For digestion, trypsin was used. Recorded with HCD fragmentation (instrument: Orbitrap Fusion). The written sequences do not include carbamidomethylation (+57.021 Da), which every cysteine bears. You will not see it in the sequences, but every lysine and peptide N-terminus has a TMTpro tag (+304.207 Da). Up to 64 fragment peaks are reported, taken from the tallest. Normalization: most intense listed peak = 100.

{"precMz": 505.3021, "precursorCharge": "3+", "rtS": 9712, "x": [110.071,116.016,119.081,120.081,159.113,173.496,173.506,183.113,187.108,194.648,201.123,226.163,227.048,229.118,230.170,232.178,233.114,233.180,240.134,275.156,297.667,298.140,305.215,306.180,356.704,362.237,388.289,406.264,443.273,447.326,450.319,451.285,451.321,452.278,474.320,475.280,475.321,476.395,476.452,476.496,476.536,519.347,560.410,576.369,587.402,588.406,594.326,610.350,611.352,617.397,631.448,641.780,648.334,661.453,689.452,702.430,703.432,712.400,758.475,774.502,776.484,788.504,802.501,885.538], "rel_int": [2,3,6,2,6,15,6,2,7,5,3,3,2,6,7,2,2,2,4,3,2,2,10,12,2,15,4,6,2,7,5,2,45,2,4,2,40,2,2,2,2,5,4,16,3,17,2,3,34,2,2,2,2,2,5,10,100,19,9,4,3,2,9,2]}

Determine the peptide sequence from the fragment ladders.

With a charge of 3+, the precursor at m/z 505.3021 amounts to 1512.884 Da as a neutral molecule.

From the C-terminus, the y series, with water plus one proton (19.018) as its origin:
y1 451.321: +432.303 = K(+304.21)
y2 611.352: +160.031 = C(+57.02)
y3 712.400: +101.048 = T
Subtract the last y ion from the whole peptide (MH+): 801.49 = residues not identified by this step

The b-ion series, read from the N-terminus, with a start of 1.007 (one proton):
b1 362.237: +361.230 = G with the terminal +304.21
b2 475.321: +113.084 = L/I
b3 588.406: +113.085 = L/I
b4 703.432: +115.026 = D
b5 802.501: +99.069 = V
(MH+ - H2O) less the final b ion: 693.38 = residues not identified by this step

The peptide that matches is GLLDVTCK, with a calculated mass of 1512.883 Da. Caveat: nothing in these steps tells L from I.

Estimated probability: 0.99
Labelled peaks:
| m/z | ion |
|---|---|
| 183.113 | VT-H2O internal |
| 201.123 | VT internal |
| 226.163 | y1^2+ |
| 229.118 | LD internal |
| 297.667 | y2-NH3^2+ |
| 305.215 | cleaved tag |
| 306.180 | y2^2+ |
| 356.704 | y3^2+ |
| 362.237 | b1 |
| 447.326 | a2 |
| 451.321 | y1 |
| 475.321 | b2 |
| 560.410 | a3 |
| 588.406 | b3 |
| 594.326 | y2-NH3 |
| 611.352 | y2 |
| 703.432 | b4 |
| 712.400 | y3 |
| 774.502 | a5 |
| 802.501 | b5 |
| 885.538 | b6-H2O |